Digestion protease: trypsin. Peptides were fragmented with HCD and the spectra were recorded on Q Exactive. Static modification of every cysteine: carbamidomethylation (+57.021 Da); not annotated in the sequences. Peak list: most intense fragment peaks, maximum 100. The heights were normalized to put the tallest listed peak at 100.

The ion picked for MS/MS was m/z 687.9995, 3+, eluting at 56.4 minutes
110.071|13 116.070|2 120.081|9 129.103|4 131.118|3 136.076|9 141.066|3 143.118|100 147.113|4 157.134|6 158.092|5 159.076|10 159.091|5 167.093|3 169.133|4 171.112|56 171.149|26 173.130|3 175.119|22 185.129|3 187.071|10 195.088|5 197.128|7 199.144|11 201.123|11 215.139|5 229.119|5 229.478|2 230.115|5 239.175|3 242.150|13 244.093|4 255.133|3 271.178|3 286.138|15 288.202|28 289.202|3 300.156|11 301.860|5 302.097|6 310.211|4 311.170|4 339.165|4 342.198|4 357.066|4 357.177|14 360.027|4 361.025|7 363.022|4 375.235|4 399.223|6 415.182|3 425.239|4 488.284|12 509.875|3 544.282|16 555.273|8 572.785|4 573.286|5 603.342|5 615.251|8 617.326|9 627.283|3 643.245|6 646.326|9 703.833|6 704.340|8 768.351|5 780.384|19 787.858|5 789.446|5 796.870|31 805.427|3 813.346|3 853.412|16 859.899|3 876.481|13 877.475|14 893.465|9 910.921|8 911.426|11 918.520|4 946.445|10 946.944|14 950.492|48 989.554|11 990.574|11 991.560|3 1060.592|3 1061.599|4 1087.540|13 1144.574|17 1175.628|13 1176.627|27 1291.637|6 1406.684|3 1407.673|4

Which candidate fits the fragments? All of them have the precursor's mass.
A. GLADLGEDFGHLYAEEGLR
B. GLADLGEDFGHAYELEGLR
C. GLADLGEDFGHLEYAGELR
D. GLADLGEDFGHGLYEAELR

D
The counts of b and y ions that match are 19 for A, 19 for B, 19 for C and 24 for D.

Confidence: near certain, 99%
Labelled peaks:
imm H: 110.07
imm F: 120.08
imm Y: 136.08
a2: 143.12
int(LA-CO): 157.13
y1-NH3: 158.09
int(AD-CO): 159.08
int(GH-CO): 167.09
b2: 171.11
y1: 175.12
int(LA): 185.13
int(AD): 187.07
int(GH): 195.09
int(DL-CO): 201.12
int(DL): 229.12
b3: 242.15
y2-NH3: 271.18
int(DLG): 286.14
y2: 288.20
y5-H2O++: 300.16
int(GED): 302.10
b4-H2O: 339.17
b4: 357.18
int(DLGE): 415.18
y4: 488.28
y9++: 544.28
y10++: 572.79
y10++ iso1: 573.29
y5: 617.33
y11++: 646.33
y12++: 703.83
y12++ iso1: 704.34
y13++: 768.35
y6: 780.38
b15++: 787.86
y14++: 796.87
y15++: 853.41
y7: 893.47
y16++: 910.92
y16++ iso1: 911.43
y17++: 946.45
y17++ iso1: 946.94
y8: 950.49
y9: 1087.54
y10: 1144.57
y11: 1291.64
y12: 1406.68